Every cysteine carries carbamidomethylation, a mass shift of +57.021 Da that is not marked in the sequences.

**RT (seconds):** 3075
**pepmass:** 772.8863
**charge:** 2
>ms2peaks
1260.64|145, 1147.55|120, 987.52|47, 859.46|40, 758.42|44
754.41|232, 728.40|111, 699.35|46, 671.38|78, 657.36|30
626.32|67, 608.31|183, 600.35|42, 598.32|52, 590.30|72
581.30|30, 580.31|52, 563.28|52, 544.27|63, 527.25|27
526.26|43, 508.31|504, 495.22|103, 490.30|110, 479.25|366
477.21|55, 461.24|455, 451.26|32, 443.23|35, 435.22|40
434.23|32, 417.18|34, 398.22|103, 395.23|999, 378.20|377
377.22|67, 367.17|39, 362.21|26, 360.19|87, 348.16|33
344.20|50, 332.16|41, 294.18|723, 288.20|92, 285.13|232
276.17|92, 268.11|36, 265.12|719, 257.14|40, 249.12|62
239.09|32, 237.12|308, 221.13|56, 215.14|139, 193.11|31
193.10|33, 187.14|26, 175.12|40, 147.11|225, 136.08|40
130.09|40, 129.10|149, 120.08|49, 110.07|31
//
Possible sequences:
1. FHLCQTSPASAGLR	90%
Molecular formula: C66H105N21O20S; Monoisotopic mass: 1543.7565 Da; Matched intensity: 14%; Protein match: NADH:ubiquinone oxidoreductase NDUFA2/B8 subunit (A0A0F7SXE0); Residues: 17-30; Protein's organism: Phaffia rhodozyma; Precursor neutral mass: 1543.758 Da
Labelled peaks: Imm-H (110.07), Imm-F (120.08), y1 (175.12), a2 (257.14), b2 (285.13), y2 (288.20), b3 (398.22), b8-H2O(2+) (477.21), y7 (671.38), y13(2+) (699.35), y8 (758.42), y9 (859.46), y10 (987.52), y11 (1147.55), y12 (1260.64)

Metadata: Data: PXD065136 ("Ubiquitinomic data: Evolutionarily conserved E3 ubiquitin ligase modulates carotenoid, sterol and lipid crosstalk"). The sample was prepared from Phaffia rhodozyma. Conditions of this sample: strain: CBS 6938; material: cells; time: 12 h culture; extract: K-ε-GG ubiquitin remnant peptide enrichment. Peptides were generated by digestion with trypsin. Instrument: Q Exactive HF-X (fragmentation by HCD).